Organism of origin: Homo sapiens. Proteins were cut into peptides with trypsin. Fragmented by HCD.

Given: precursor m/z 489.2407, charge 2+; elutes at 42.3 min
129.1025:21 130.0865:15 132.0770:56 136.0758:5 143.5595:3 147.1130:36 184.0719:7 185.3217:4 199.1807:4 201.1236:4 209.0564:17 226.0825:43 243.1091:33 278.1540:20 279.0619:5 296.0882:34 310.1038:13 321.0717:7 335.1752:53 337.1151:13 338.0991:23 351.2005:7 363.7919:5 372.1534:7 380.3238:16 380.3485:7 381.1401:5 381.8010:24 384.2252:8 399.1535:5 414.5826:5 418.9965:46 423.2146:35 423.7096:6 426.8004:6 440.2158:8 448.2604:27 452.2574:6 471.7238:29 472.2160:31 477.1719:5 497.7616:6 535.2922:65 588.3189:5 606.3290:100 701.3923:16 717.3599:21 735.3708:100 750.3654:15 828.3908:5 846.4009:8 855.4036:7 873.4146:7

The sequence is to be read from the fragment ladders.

The neutral mass calculated from the precursor m/z 489.2407 and charge 2+ is 976.467 Da.

y series | from C-terminus | start H2O + H+ (19.018):
y1 147.1130: +128.0952 = K
y2 278.1540: +131.0410 = M
y3 335.1752: +57.0212 = G
y4 448.2604: +113.0852 = L/I
y5 535.2922: +87.0318 = S
y6 606.3290: +71.0368 = A
y7 735.3708: +129.0418 = E
The gap from the last y ion to the whole peptide (MH+) is 242.10, which corresponds to perhaps N + Q (order unknown)

The b ladder begins at 1.007 (a proton) and is read from the N-terminus:
b2 243.1091: +242.1018 = perhaps N + Q (order unknown)
b3 372.1534: +129.0443 = E

What the steps support is [242.1018]EASLGMK; they leave the rest open. Leu and Ile weigh the same, so both are written L.

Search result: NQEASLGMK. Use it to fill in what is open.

- NQ: calculated 242.102, observed 242.1018
Whole peptide: calculated 976.465 Da, measured 976.467.

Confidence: very high
Peak labels:
- y_7, 735.3708
- y_6, 606.3290
- y_5, 535.2922
- y_3, 335.1752
- b_2-NH3, 226.0825
- y_1, 147.1130
- y_8-H2O 2+, 423.2146
- b_2, 243.1091
- y_4, 448.2604
- y_1-H2O, 129.1025
- y_7-H2O, 717.3599
- y_2, 278.1540
- y_1-NH3, 130.0865
- y_8-NH3, 846.4009
- b_3, 372.1534
- y_8-NH3 2+, 423.7096
- y_6-H2O, 588.3189
- int SL, 201.1236